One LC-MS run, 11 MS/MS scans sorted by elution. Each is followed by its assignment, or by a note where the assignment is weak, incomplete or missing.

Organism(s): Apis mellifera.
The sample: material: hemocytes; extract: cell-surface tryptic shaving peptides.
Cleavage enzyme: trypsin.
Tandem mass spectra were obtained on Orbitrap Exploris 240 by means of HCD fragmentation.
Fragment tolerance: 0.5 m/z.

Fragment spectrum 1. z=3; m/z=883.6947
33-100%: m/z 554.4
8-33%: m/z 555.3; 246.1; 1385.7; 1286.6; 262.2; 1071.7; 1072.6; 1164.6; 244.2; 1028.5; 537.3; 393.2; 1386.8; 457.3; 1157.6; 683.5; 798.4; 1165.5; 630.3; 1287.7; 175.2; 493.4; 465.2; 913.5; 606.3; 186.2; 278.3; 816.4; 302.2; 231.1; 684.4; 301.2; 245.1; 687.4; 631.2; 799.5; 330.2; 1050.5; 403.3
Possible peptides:
* DDVGHYESM[Oxidation]NVVEEDDDEPGPQR via the M+1 peak (0.98)
Modifications: oxidation on M9; Molecular formula: C107H158N30O47S; Cleavages seen: 14 of 22; Neutral mass: 2648.062 Da (M+1 peak)
Fragment ions: y1 = 175.2, b2 = 231.1, a3 = 302.2, b3 = 330.2, y4 or y8^2+ = 457.3, y5-NH3 = 537.3, y5 = 554.4, y5 isotope = 555.3, y6 = 683.5, b6 = 687.4, y7 or b7-H2O = 798.4, b7 = 816.4, y8 = 913.5, y9 = 1028.5, b9 = 1050.5, y10 = 1157.6, b10 = 1164.6, b10 isotope = 1165.5, y11 = 1286.6, y11 isotope = 1287.7, y12 = 1385.7, y12 isotope = 1386.8

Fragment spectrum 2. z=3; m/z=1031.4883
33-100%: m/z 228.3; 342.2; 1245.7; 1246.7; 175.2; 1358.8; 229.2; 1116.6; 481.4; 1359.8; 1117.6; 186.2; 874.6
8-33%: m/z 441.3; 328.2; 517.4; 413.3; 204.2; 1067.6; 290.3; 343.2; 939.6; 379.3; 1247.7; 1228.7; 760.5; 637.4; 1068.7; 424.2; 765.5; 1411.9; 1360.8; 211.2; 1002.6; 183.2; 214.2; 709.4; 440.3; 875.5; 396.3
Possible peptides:
* INNVQDTNIHQENNVIENQNNENIDR via the M+1 peak (0.90)
Modifications: none; Molecular formula: C124H199N43O50; Cleavages seen: 12 of 25; Neutral mass: 3091.443 Da (M+1 peak)
Fragment ions: y1 = 175.2, b2-NH3 = 211.2, b2 = 228.3, y2 = 290.3, b3 = 342.2, a4 = 413.3, b4-NH3 = 424.2, b4 = 441.3, y4 = 517.4, y6 = 760.5, y7 = 874.6, y7 isotope = 875.5, y8 = 1002.6, y9 = 1116.6, y9 isotope = 1117.6, y10-NH3 = 1228.7, y10 = 1245.7, y10 isotope = 1246.7, y11 = 1358.8, y11 isotope = 1359.8

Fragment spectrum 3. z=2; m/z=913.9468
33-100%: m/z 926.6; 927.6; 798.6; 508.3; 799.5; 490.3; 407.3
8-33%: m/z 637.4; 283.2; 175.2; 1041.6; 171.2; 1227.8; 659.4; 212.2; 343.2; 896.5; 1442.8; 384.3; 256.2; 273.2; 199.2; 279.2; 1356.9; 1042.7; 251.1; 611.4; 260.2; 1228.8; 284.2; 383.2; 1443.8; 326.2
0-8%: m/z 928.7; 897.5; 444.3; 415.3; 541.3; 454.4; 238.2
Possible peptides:
* TPGQSGAWDPAVTNTPAR via the M+1 peak (0.99)
Modifications: none; Molecular formula: C78H120N24O27; Cleavages seen: 10 of 17; Neutral mass: 1825.879 Da (M+1 peak)
Fragment ions: a2 = 171.2, y1 = 175.2, b2 = 199.2, b3-H2O = 238.2, b3 = 256.2, y3-NH3 = 326.2, y3 = 343.2, b4 = 384.3, y4 = 444.3, b5-NH3 = 454.4, y5-NH3 = 541.3, y6 = 659.4, y9 = 926.6, y9 isotope = 927.6, y10 = 1041.6, y10 isotope = 1042.7, y11 = 1227.8, y11 isotope = 1228.8, y14 = 1442.8, y14 isotope = 1443.8

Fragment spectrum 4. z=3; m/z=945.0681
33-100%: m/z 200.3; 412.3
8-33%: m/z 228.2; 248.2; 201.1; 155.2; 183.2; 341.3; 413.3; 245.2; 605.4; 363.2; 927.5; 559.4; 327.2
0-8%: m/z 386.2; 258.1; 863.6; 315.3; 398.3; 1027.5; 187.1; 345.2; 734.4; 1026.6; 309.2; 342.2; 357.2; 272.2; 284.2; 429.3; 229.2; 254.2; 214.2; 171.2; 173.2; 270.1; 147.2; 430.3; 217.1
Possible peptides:
* NILGSSLADESDEDDEDYEENKDTK via the M+2 peak (0.90)
Modifications: none; Molecular formula: C114H175N29O55; Cleavages seen: 10 of 24; Neutral mass: 2832.182 Da (M+2 peak)
Fragment ions: y1 = 147.2, a2 = 200.3, b2 = 228.2, y2 = 248.2, b3 = 341.3, y3-H2O = 345.2, y3 = 363.2, b4 = 398.3, y5 = 605.4, y6 = 734.4, y7 = 863.6, y8 = 1026.6

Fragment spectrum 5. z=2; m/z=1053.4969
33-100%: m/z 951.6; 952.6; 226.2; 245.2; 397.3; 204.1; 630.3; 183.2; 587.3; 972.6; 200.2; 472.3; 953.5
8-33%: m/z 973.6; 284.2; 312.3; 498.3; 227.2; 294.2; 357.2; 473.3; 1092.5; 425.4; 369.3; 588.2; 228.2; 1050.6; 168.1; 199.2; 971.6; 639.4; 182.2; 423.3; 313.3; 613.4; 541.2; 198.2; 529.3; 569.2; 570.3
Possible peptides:
* QVPQMDDIQVPSQSEFEK via the M+1 peak (0.70)
Neutral mass: 2104.979 Da (M+1 peak)
Fragment ions: a2 = 200.2, y3 = 423.3, a4 = 425.4, y5 = 639.4, y8 = 951.6, y9 = 1050.6

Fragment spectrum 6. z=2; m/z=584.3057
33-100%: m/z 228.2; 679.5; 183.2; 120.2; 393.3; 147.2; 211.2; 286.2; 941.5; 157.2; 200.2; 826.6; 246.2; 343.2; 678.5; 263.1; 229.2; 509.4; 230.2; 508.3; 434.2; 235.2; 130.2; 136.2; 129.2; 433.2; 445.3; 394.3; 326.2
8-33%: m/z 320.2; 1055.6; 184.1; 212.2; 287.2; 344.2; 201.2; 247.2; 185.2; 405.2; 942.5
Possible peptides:
* LNDFGIDFVK (0.99)
Modifications: none; Molecular formula: C55H82N12O16; Precursor error: -0.3 ppm; Cleavages seen: 7 of 9; Neutral mass: 1166.597 Da
Fragment ions: imm(F) = 120.2, y1-H2O = 129.2, y1 = 147.2, a2 = 200.2, b2-NH3 = 211.2, b2 = 228.2, y2 = 246.2, b3-NH3 = 326.2, b3 = 343.2, y3 = 393.3, y4 = 508.3, y6 = 678.5

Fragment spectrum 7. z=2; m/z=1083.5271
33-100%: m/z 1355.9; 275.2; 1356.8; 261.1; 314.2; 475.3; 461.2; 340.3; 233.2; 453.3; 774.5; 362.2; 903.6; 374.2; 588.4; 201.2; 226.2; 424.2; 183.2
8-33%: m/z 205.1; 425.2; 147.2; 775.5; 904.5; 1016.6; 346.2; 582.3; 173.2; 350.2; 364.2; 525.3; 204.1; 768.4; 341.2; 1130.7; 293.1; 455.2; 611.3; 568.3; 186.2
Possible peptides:
* VTMEYADPQNIEGELTVGAK via the M+1 peak (0.99)
Modifications: none; Molecular formula: C93H149N23O34S; Cleavages seen: 12 of 19; Neutral mass: 2165.040 Da (M+1 peak)
Fragment ions: y1 = 147.2, a2 = 173.2, b2-H2O = 183.2, b2 = 201.2, y3 = 275.2, b3-H2O = 314.2, y4 = 374.2, b4 = 461.2, y5 = 475.3, y6 = 588.4, y8 = 774.5, y8 isotope = 775.5, y9 = 903.6, y9 isotope = 904.5, y10 = 1016.6, y11 = 1130.7, y13 = 1355.9, y13 isotope = 1356.8

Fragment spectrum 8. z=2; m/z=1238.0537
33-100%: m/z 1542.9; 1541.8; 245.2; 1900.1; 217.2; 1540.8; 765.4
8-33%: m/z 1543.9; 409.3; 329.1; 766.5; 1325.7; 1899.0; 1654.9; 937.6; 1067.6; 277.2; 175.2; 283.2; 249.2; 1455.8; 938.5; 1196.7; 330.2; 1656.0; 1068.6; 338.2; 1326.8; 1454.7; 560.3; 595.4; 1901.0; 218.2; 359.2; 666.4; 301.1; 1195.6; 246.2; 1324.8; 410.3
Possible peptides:
* FEEGNPFISEEEEGDVASVAYR via the M+1 peak (0.99)
Modifications: none; Molecular formula: C108H156N26O41; Cleavages seen: 11 of 21; Neutral mass: 2474.093 Da (M+1 peak)
Fragment ions: y1 = 175.2, a2 = 249.2, b2 = 277.2, y2 = 338.2, y3 = 409.3, b5-NH3 = 560.3, y5 = 595.4, y6 = 666.4, y7 = 765.4, y9 = 937.6, y11 = 1195.6, y12 = 1324.8, y14 = 1540.8

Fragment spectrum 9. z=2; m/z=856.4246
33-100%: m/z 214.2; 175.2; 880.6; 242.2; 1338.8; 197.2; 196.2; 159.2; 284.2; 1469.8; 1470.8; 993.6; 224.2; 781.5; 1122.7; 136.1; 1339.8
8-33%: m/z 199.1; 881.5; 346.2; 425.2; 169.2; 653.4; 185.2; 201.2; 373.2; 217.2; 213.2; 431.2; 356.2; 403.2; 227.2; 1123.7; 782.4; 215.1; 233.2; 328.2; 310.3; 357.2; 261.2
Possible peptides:
* QLMSEEIVQSYIDR via the M+1 peak (0.99)
Modifications: none; Molecular formula: C73H119N19O26S; Cleavages seen: 9 of 13; Neutral mass: 1710.835 Da (M+1 peak)
Fragment ions: imm(Y) = 136.1, y1 = 175.2, a2 = 214.2, b2-H2O = 224.2, b2 = 242.2, b3-NH3 = 356.2, b3 = 373.2, y3 = 403.2, y5 = 653.4, y6 = 781.5, y6 isotope = 782.4, y7 = 880.6, y7 isotope = 881.5, y8 = 993.6, y9 = 1122.7, y9 isotope = 1123.7, y11 = 1338.8, y11 isotope = 1339.8, y12 = 1469.8, y12 isotope = 1470.8

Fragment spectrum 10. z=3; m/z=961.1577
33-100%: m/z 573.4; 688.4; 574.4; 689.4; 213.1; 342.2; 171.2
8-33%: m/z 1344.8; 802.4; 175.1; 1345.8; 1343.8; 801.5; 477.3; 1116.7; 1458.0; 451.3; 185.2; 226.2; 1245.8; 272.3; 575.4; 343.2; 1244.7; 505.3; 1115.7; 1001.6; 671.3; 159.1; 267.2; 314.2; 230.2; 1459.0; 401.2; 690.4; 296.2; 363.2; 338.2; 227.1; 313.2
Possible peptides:
* LGTPDEYAQLAEHIVENSLLN[Deamidated]GEVIR (0.85)
Modifications: deamidation on N21; Molecular formula: C126H201N33O44; Precursor error: +0.3 ppm; Cleavages seen: 10 of 25; Neutral mass: 2880.451 Da
Fragment ions: b2 = 171.2, y1 = 175.1, b4^2+ or y3-H2O^2+ = 185.2, b3 = 272.3, y5 = 573.4, y5 isotope = 574.4, y6-NH3 = 671.3, y6 = 688.4, y7 = 801.5, y9 = 1001.6, y10 = 1115.7, y11 = 1244.7, y12 = 1343.8

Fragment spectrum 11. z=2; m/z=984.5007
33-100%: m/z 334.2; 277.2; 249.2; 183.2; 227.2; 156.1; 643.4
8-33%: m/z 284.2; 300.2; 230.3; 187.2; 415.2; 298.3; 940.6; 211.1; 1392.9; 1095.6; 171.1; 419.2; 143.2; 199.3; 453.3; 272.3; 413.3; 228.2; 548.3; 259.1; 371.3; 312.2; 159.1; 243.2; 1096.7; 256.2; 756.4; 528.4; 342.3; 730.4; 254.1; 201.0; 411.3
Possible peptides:
* FEGLEPLSPWMLDLLAH (0.90)
Modifications: none; Molecular formula: C93H138N20O25S; Precursor error: +0.3 ppm; Cleavages seen: 7 of 16; Neutral mass: 1966.987 Da
Fragment ions: y1 = 156.1, imm(W) = 159.1, y2 = 227.2, a2 = 249.2, b2-H2O = 259.1, b2 = 277.2, b3 = 334.2, y4 = 453.3, a5 or y9^2+ = 548.3, y9 = 1095.6, y9 isotope = 1096.7, y12 = 1392.9